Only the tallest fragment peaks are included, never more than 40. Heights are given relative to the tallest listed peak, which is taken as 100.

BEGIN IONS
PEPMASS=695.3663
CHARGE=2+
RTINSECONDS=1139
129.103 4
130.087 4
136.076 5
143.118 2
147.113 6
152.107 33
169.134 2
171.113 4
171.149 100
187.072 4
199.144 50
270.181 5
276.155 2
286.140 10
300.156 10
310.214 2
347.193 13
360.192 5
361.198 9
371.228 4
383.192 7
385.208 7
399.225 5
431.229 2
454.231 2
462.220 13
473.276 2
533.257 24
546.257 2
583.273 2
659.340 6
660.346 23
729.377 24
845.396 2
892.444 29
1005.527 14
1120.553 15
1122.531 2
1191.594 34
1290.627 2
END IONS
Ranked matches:
1) VVADLYK(cr)ADAEK [0.99]
Modifications: crotonylation on K7
Molecular formula: C63H100N14O21
Matched intensity: 83%
Bonds covered: 10 of 11
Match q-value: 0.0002
Protein match: Protein YdgH (ydgH, P76177)
Residues: 84-95
Species: Escherichia coli
Explained peaks:
y1-H2O	129.103
y1-NH3	130.087
imm. Y	136.076
int(VA-CO)	143.118
y1	147.113
int(VA)	171.113
a2	171.149
int(AD)	187.072
b2	199.144
b3	270.181
y2	276.155
int(VAD)	286.140
int(ADL)	300.156
y3	347.193
int(YK(cr))	360.192
int(K(cr)AD)	383.192
b4	385.208
int(VADL)	399.225
int(YK(cr)A)	431.229
int(K(cr)ADA)	454.231
y4	462.220
int(LYK(cr))	473.276
y5	533.257
int(YK(cr)AD)	546.257
y6	729.377
y7	892.444
y8	1005.527
y9	1120.553
y10	1191.594

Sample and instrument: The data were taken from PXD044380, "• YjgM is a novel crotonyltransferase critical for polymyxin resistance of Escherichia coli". Sample: Escherichia coli. Sample conditions: material: whole-cell protein; genotype: wild type; extract: crotonyl-lysine peptide enrichment. Proteins were proteolysed with trypsin. The instrument was Q Exactive, and the fragmentation method was HCD.